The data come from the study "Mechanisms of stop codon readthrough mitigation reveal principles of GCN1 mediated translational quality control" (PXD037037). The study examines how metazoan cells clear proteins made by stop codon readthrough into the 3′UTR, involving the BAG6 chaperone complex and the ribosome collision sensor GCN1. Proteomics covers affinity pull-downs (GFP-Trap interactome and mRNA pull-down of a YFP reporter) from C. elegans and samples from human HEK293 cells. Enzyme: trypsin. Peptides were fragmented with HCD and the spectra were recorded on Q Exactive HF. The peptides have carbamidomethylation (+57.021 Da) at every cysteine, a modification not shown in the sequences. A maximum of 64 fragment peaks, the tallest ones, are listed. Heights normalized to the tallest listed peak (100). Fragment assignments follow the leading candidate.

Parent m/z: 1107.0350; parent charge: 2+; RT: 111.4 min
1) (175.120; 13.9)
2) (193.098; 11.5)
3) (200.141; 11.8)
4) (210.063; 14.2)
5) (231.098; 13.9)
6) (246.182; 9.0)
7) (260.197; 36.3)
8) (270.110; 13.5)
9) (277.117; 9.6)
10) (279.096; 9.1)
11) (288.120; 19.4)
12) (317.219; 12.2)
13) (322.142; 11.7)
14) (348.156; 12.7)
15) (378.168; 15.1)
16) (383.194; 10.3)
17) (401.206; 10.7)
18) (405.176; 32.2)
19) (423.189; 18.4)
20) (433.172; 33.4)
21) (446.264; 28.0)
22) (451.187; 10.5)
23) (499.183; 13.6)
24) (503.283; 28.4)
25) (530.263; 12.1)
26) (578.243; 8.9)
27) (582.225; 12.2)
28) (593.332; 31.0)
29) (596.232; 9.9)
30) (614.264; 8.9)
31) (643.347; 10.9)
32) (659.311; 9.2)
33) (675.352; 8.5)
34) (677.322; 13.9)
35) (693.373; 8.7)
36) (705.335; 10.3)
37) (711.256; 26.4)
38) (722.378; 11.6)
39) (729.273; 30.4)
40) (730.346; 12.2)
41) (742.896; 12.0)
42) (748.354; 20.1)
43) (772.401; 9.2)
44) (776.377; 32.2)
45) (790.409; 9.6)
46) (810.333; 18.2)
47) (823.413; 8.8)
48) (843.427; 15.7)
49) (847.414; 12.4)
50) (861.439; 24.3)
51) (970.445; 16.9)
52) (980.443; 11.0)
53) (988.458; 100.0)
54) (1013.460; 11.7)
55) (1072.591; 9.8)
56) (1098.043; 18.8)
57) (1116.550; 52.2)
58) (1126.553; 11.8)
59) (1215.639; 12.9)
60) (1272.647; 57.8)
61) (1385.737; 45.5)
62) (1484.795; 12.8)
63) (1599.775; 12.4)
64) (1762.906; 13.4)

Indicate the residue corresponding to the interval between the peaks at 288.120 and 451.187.
Delta = 163.067; match: tyrosine (Y) (residue mass 163.063).

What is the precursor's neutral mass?
2212.055 Da, obtained as 2 × (m/z − 1.00728).

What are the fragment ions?
* 260.20 = y2
* 503.28 = y4
* 705.34 = y6
* 776.38 = y7
* 988.46 = y9
* 1116.55 = y10
* 1215.64 = y11
* 1272.65 = y12
* 1385.74 = y13
* 693.37 = y13²⁺
* 1484.80 = y14
* 742.90 = y14²⁺
* 1762.91 = y16
* 231.10 = b2
* 288.12 = b3
* 451.19 = b4
* 729.27 = b6
* 970.45 = y9-H2O
* 270.11 = b3-H2O
* 433.17 = b4-H2O
* 596.23 = b5-H2O
* 711.26 = b6-H2O
* 810.33 = b7-H2O
* 980.44 = b9-H2O
* 423.19 = a4
* 1098.04 = precursor-H2O²⁺
* 279.10 = internal YD
* 322.14 = internal TGY
* 378.17 = internal YDV
* 499.18 = internal GYYD

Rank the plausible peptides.
#1 ETGYYDVLGVKPDASDNELK, high, 99%

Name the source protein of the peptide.
DNaJ domain (Prokaryotic heat shock protein) (dnj-12, O45502, Caenorhabditis elegans), residues 4 to 23.

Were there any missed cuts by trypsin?
No, none.

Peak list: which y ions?
y2, y4, y6, y7, y9, y10, y11, y12, y13, y14 and y16.